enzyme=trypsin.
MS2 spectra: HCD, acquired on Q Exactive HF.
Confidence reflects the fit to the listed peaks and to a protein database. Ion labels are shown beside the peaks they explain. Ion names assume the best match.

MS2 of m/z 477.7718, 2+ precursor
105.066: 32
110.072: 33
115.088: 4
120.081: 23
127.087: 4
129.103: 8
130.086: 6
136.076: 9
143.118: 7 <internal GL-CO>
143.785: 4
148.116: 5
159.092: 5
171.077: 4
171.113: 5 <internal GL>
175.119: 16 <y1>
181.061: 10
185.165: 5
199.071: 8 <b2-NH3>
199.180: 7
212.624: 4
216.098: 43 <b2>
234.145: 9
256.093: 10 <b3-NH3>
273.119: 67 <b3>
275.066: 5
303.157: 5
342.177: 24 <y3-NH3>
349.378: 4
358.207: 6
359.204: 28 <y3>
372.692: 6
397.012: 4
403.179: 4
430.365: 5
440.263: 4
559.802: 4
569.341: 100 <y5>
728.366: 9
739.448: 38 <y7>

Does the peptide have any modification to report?
No reportable modification.

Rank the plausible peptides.
1. SQGLPIPSR - 99%